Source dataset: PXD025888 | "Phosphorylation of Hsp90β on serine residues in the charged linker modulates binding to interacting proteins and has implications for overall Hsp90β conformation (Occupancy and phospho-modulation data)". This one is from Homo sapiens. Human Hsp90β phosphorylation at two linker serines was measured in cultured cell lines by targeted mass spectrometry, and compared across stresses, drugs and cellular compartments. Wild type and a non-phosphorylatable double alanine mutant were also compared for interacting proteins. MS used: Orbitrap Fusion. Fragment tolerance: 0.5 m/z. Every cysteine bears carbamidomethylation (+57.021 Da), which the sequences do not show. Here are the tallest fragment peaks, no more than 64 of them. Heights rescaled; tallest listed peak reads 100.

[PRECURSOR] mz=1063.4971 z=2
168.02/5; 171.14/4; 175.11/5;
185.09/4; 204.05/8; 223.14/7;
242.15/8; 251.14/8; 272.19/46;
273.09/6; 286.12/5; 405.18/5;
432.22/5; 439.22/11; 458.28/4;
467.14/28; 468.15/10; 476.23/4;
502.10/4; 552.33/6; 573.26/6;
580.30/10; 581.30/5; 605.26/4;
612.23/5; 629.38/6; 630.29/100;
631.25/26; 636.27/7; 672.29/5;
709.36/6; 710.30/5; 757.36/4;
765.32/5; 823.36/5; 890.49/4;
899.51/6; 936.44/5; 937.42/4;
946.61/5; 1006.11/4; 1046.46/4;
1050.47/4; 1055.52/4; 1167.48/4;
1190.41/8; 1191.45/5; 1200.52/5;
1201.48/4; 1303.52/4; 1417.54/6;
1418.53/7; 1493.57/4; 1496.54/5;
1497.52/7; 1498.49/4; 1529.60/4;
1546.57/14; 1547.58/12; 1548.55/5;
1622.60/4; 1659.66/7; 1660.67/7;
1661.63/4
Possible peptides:
  SELHIENLNMEADPGQYR[Label:13C(6)15N(4)] (0.99)
Calculated monoisotopic mass: 2124.9774 Da
Precursor mass error: +1.1 ppm
Explained intensity: 55%
Protein's organism: Homo sapiens
Fragment annotation:
m/z 168.02: y1-NH3
m/z 185.09: y1
m/z 439.22: a4
m/z 467.14: b4
m/z 468.15: b4 iso1
m/z 476.23: y3
m/z 552.33: a5
m/z 580.30: b5
m/z 581.30: b5 iso1
m/z 612.23: y5-H2O
m/z 630.29: y5
m/z 631.25: y5 iso1
m/z 823.36: b7
m/z 936.44: b8
m/z 1050.47: b9
m/z 1190.41: y10
m/z 1191.45: y10 iso1
m/z 1303.52: y11
m/z 1417.54: y12
m/z 1496.54: b13
m/z 1529.60: y13-NH3
m/z 1546.57: y13
m/z 1547.58: y13 iso1
m/z 1659.66: y14
m/z 1660.67: y14 iso1